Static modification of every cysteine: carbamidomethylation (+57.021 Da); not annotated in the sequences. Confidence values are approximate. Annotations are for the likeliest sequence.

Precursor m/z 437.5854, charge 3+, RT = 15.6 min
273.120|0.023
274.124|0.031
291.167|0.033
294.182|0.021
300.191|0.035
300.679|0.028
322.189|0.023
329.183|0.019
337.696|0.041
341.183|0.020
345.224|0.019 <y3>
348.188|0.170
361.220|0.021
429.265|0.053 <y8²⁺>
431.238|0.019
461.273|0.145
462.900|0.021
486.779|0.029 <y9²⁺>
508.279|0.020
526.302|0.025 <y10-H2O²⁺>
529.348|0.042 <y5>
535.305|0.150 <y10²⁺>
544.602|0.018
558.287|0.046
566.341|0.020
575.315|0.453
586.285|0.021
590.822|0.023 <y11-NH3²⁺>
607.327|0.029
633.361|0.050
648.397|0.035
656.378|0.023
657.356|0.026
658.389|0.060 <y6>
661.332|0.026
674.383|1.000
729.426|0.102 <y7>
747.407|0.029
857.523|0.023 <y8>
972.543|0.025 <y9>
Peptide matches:
1. LQPDKAEALVAR, 0.99
Molecular formula: C57H99N17O18; Intensity explained: 18%; Observed mass: 1309.734 Da

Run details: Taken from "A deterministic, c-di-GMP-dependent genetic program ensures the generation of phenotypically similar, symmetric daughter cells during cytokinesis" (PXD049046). Material from Myxococcus xanthus was analysed. Sample conditions: material: cells; treatment: biotin 100 µM and cephalexin 35 µg/ml; time: 4 h; medium: 1% CTT liquid medium; extract: streptavidin enrichment of biotinylated proteins, on-bead tryptic digest. Digestion was done with trypsin. Spectra from Orbitrap Exploris 480, fragmentation method HCD.